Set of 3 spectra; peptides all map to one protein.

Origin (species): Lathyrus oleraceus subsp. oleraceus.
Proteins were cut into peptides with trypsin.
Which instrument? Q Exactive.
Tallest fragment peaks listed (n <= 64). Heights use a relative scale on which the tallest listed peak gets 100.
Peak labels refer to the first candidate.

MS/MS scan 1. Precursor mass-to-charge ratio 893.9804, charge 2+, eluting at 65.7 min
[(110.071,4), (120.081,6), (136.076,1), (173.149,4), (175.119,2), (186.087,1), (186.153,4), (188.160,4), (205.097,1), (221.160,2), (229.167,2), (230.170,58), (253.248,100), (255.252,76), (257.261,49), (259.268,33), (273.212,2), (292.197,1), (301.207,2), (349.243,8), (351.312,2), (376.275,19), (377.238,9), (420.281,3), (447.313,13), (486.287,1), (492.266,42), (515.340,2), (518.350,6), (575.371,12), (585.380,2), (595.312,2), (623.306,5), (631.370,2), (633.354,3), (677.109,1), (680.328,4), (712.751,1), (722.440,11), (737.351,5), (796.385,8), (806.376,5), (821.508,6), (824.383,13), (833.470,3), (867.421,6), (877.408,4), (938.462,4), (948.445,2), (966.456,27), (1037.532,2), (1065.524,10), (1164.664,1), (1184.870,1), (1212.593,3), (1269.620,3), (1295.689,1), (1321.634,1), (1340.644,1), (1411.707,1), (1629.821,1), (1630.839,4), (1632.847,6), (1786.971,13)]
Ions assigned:
376.275 → y1+
447.313 → y2+
518.350 → y3+
575.371 → y4+
722.440 → y5+
821.508 → y6+
1164.664 → y11+
1295.689 → y12+
377.238 → b1+
492.266 → b2+
623.306 → b3+
680.328 → b4+
737.351 → b5+
824.383 → b6+
966.456 → b8+
1065.524 → b9+
1212.593 → b10+
1269.620 → b11+
1340.644 → b12+
806.376 → b6-H2O+
877.408 → b7-H2O+
948.445 → b8-H2O+
349.243 → a1+
595.312 → a3+
796.385 → a6+
938.462 → a8+
1037.532 → a9+
120.081 → immonium F
230.170 → cleaved tag
Sequence: [TMT6plex]-FDMGGSAAVFGAAK[TMT6plex]
Estimated probability: 99%

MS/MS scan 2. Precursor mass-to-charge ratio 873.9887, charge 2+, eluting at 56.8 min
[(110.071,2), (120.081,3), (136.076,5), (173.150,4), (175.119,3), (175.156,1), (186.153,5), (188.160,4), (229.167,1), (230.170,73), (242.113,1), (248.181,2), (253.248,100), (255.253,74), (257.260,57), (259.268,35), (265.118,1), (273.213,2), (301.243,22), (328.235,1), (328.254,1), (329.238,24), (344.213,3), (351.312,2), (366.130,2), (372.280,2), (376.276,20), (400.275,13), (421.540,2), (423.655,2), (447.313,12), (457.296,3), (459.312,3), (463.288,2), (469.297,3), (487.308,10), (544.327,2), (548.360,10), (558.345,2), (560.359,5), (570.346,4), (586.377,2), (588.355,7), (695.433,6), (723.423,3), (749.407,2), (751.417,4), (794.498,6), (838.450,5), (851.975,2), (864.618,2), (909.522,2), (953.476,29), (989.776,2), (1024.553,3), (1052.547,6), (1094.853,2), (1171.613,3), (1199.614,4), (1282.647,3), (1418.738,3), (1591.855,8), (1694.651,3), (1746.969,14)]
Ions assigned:
376.276 → y1+
447.313 → y2+
548.360 → y3+
695.433 → y4+
794.498 → y5+
909.522 → y6+
1418.738 → y11+
329.238 → b1+
400.275 → b2+
487.308 → b3+
588.355 → b4+
751.417 → b5+
838.450 → b6+
953.476 → b7+
1052.547 → b8+
1199.614 → b9+
469.297 → b3-H2O+
570.346 → b4-H2O+
1282.647 → b10-H2O+
301.243 → a1+
372.280 → a2+
459.312 → a3+
560.359 → a4+
723.423 → a5+
1024.553 → a8+
1171.613 → a9+
1746.969 → parent+
366.130 → int YSD
120.081 → immonium F
136.076 → immonium Y
230.170 → cleaved tag
Sequence: [TMT6plex]-VASTYSDVFTAK[TMT6plex]
Estimated probability: 99%

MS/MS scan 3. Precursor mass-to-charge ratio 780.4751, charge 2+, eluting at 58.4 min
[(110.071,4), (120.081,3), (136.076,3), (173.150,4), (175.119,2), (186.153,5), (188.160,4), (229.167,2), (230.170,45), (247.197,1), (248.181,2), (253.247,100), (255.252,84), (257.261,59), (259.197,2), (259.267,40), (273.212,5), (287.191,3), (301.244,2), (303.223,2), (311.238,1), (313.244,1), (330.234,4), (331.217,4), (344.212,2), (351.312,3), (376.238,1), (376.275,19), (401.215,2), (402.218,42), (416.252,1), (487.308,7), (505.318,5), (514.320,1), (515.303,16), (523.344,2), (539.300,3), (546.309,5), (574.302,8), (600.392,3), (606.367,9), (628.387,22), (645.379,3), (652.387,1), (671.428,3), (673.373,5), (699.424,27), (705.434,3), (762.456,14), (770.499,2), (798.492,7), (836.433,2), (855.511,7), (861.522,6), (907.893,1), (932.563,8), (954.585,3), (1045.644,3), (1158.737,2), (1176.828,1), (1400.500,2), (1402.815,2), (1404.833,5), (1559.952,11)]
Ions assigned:
376.275 → y1+
505.318 → y2+
606.367 → y3+
705.434 → y4+
762.456 → y5+
861.522 → y6+
932.563 → y7+
1045.644 → y8+
1158.737 → y9+
287.191 → b1+
402.218 → b2+
515.303 → b3+
628.387 → b4+
699.424 → b5+
798.492 → b6+
855.511 → b7+
954.585 → b8+
514.320 → y8-H2O++
259.197 → a1+
487.308 → a3+
600.392 → a4+
671.428 → a5+
770.499 → a6+
230.170 → cleaved tag
Sequence: [TMT6plex]-GDILAVGVTEK[TMT6plex]
Estimated probability: 99%

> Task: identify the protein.
Cytosol aminopeptidase domain-containing protein (KIW84_040262, A0A9D4X719, Pisum sativum).

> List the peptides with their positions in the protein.
GDILAVGVTEK (85-95), VASTYSDVFTAK (283-294), FDMGGSAAVFGAAK (367-380).

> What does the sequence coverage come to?
Residues covered: 37; residues in the protein: 574; coverage: 6%.